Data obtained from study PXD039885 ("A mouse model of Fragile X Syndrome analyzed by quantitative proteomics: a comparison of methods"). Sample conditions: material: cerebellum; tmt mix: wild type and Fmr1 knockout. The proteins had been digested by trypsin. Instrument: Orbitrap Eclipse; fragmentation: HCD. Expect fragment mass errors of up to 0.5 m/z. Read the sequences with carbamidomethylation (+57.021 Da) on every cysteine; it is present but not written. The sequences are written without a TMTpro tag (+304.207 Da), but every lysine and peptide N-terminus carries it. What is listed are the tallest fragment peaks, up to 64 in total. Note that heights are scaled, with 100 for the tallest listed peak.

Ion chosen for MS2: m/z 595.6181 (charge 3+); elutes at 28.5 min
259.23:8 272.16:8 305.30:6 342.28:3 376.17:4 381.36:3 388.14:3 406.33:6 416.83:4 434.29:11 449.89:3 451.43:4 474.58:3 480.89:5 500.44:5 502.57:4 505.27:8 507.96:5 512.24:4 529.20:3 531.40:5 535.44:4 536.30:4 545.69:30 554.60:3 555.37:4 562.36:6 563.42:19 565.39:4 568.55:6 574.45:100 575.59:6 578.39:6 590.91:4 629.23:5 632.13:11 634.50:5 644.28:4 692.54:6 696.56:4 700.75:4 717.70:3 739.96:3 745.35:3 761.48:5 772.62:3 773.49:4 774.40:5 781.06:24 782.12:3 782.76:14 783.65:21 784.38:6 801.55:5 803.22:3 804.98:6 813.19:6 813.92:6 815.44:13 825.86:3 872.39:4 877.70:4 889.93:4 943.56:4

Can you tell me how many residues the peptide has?
13 residues.

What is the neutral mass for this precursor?
1783.832 Da = 3 × (m/z − 1.00728).

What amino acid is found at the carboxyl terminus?
Arginine (R).

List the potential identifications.
EM(+15.99)DEAATAEERGR
Conf.: confident

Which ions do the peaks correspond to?
434.29 [b1+], 545.69 [y10++], 563.42 [b2-H2O+]

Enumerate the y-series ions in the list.
y10.